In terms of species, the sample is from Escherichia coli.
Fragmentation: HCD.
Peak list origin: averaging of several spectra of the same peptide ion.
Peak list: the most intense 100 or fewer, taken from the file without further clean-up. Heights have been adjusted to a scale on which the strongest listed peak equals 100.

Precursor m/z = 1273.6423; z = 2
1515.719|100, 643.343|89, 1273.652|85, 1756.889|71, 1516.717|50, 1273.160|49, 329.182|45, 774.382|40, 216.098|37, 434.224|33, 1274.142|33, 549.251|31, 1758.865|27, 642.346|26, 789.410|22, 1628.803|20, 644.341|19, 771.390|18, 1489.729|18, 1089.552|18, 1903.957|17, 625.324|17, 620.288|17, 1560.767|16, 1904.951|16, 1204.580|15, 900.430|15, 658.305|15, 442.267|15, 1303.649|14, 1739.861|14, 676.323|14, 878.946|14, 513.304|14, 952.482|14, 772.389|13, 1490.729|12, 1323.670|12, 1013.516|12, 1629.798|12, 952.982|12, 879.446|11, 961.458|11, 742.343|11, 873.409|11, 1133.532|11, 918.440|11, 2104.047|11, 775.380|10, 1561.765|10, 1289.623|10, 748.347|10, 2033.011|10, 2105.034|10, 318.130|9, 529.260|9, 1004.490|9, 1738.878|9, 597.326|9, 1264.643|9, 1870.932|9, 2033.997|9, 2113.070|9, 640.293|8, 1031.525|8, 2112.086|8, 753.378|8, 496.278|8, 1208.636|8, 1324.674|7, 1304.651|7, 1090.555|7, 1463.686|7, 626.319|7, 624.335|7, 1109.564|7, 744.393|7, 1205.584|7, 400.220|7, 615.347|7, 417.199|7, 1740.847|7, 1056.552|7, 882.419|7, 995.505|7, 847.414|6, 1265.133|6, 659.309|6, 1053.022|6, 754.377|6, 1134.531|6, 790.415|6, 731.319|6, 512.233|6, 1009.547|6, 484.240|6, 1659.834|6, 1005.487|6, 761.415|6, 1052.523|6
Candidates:
#1 TN[+0.9840]ILAEFPVAWVDKNVQAN[+0.9840]GTEK (very high)
PTMs: deamidation on N2 and deamidation on N19 | Elemental formula: C114H176N28O38 | Calculated monoisotopic mass: 2545.2700 Da | Explained intensity: 41% | Cleavages seen: 16 of 22 | Protein's organism: Escherichia coli
Annotation: 434.224 y4; 549.251 y5 +N[+0.9840]; 620.288 y6 +A; 748.347 y7 +Q; 847.414 y8 +V; 961.458 y9 +N; 1089.552 y10 +K; 1204.580 y11 +D; 1303.649 y12 +V; 1489.729 y13 +W; 1560.767 y14 +A; 1659.834 y15 +V; 1756.889 y16 +P; 878.946 y16++; 1903.957 y17 +F; 952.482 y17++; 2033.011 y18 +E; 2104.047 y19 +A; 1052.523 y19++; 417.199 y4-NH3; 731.319 y7-NH3; 1738.878 y16-H2O; 1739.861 y16-NH3; 496.278 b5-H2O; 625.324 b6-H2O; 1264.643 parent-H2O++; 1273.652 parent++; 626.319 b6-H2O isotope; 879.446 y16++ isotope; 952.982 y17++ isotope; 1053.022 y19++ isotope; 1090.555 y10 isotope; 1205.584 y11 isotope; 1265.133 parent-H2O++ isotope; 1274.142 parent++ isotope; 1304.651 y12 isotope; 1490.729 y13 isotope; 1561.765 y14 isotope; 1740.847 y16-NH3 isotope; 1904.951 y17 isotope; 2033.997 y18 isotope; 2105.034 y19 isotope